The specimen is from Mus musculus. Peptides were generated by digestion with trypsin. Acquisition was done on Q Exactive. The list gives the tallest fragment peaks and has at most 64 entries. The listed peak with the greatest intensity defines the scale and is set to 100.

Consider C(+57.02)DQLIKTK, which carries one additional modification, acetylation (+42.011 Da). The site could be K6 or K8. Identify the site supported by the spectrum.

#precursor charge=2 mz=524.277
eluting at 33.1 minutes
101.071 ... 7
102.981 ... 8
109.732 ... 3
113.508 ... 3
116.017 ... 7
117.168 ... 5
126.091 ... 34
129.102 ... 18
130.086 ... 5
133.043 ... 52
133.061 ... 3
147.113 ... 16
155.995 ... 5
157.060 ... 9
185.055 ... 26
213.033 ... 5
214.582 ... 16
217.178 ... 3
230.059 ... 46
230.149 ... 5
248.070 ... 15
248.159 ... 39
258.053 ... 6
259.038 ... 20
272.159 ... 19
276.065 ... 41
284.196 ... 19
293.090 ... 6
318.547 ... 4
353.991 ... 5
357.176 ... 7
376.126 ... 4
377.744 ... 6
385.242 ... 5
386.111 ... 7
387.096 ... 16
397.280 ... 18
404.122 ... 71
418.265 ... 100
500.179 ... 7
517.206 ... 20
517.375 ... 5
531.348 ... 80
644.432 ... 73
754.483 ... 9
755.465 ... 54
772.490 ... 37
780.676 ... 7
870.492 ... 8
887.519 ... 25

K6 accounts for y1 at 147.113 and y2 at 248.159, which K8 cannot do. The modification lies on K6, hence C(+57.02)DQLIK(+42.01)TK.

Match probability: 99%
Explained peaks: 101.071 -> Imm-Q, 126.091 -> Imm-K(ac)-17, 129.102 -> y1-18, 130.086 -> y1-17, 133.043 -> a1, 147.113 -> y1, 230.149 -> y2-18, 248.070 -> a2, 248.159 -> y2, 258.053 -> b2-18, 272.159 -> internal K(+42.01)T, 276.065 -> b2, 284.196 -> internal IK(+42.01), 357.176 -> internal DQL, 376.126 -> a3, 377.744 -> y6-18^2+, 385.242 -> internal IK(+42.01)T, 386.111 -> b3-18, 387.096 -> b3-17, 397.280 -> internal LIK(+42.01), 404.122 -> b3, 418.265 -> y3, 500.179 -> b4-17, 517.206 -> b4, 531.348 -> y4, 644.432 -> y5, 754.483 -> y6-18, 755.465 -> y6-17, 772.490 -> y6, 870.492 -> y7-17, 887.519 -> y7